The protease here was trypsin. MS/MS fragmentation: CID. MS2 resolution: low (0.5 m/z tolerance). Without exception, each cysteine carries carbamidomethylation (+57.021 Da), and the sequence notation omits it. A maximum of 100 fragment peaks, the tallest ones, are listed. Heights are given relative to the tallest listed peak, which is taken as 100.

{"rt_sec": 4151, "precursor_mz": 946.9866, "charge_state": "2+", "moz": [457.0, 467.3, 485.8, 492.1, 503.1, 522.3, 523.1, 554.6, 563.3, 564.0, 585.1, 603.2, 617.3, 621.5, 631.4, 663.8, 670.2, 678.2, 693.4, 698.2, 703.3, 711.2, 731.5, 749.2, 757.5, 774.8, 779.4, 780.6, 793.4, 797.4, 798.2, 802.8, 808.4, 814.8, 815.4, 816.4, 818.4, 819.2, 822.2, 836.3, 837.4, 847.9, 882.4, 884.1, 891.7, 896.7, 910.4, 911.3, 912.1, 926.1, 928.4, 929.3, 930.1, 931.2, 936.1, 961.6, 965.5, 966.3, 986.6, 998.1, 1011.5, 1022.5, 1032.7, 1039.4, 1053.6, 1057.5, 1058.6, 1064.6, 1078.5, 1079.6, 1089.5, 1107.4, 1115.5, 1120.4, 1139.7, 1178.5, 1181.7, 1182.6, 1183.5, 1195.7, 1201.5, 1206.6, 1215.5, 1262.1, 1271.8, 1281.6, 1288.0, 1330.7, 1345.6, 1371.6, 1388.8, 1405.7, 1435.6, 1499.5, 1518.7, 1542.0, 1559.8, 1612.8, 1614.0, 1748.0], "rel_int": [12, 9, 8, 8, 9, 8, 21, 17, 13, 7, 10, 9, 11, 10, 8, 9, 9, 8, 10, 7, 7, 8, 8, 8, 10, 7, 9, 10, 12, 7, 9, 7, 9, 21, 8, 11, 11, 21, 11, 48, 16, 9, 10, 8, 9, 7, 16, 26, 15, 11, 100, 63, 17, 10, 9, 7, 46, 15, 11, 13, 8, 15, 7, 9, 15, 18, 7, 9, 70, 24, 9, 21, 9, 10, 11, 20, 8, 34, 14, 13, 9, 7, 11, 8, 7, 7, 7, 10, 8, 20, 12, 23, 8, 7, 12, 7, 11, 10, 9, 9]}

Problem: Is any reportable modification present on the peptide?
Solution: No modification to report.

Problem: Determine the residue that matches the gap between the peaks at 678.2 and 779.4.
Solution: The interval measures 101.2 and matches threonine (T), residue mass 101.0.

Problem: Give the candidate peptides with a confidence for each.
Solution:
- EMNIDLVIEGTGVFIDK, secure, 99%

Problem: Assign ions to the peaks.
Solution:
b8+: 928.4
y10+: 1078.5
b8+ iso1: 929.3
y8+: 836.3
y9+: 965.5
b8-NH3+: 911.3
y10+ iso1: 1079.6
y13+: 1405.7
b13+: 1371.6
b9+: 1057.5
b8-H2O+: 910.4
y8+ iso1: 837.4
y14+ or b14+: 1518.7
b11+: 1215.5
y8-H2O+: 818.4
b5-H2O+: 585.1
y5+: 621.5
y16++: 882.4
b7-NH3+: 798.2
b5+: 603.2
y7+: 779.4
b9-H2O+: 1039.4
b7+: 815.4
y6+: 678.2
y4+: 522.3
b7-H2O+: 797.4
b6-H2O+: 698.2
b9+ iso1: 1058.6
y13++: 703.3

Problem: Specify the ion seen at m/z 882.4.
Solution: That's y16++ at m/z 882.4, in other words the last 16 residues (MNIDLVIEGTGVFIDK), charge 2+.